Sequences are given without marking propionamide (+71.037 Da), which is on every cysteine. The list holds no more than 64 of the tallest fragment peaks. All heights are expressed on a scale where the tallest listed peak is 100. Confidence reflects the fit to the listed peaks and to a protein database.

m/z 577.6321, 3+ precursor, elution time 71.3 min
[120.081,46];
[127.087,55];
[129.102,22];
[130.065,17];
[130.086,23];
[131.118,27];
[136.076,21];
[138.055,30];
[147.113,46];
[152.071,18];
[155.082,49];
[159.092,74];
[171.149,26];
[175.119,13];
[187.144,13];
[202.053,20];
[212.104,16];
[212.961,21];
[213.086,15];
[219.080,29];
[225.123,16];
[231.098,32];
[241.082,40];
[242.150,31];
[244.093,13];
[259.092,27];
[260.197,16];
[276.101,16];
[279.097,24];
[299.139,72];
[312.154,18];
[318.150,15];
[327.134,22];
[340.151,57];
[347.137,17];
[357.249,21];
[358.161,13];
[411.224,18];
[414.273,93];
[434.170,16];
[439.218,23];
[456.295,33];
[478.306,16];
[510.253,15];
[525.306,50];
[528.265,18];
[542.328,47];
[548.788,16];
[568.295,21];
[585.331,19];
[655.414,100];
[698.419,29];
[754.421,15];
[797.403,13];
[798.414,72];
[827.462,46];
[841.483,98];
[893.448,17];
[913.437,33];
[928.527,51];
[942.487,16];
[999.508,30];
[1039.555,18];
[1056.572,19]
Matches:
1. EEVVAM[Oxidation]QSWLQGPLK	firm
Precursor error: +2.1 ppm
Observed mass: 1729.874 Da
Interpreted peaks: 147.11 is y(1) +K, 260.20 is y(2) +L, 357.25 is y(3) +P, 414.27 is y(4) +G, 542.33 is y(5) +Q, 655.41 is y(6) +L, 841.48 is y(7) +W, 928.53 is y(8) +S, 1056.57 is y(9) +Q, 259.09 is b(2) +EE, 358.16 is b(3) +V, 528.27 is b(5) +VA, 129.10 is y(1)-H2O, 130.09 is y(1)-NH3, 525.31 is y(5)-NH3, 1039.56 is y(9)-NH3, 241.08 is b(2)-H2O, 340.15 is b(3)-H2O, 439.22 is b(4)-H2O, 510.25 is b(5)-H2O, 231.10 is a(2), 127.09 is int. GP-CO, 155.08 is int. GP, 219.08 is int. AM[Oxidation], 242.15 is int. LQ, 276.10 is int. M[Oxidation]Q, 318.15 is int. VAM[Oxidation], 347.14 is int. AM[Oxidation]Q, 434.17 is int. AM[Oxidation]QS, 159.09 is imm. W

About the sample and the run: The sample analysed here came from Bos taurus. Conditions of this sample: strain: German Holstein; material: kidney cortex and medulla; medium: total mixed ration, 15% crude protein. The digesting enzyme was trypsin. Measurements were performed with Q Exactive HF as the instrument.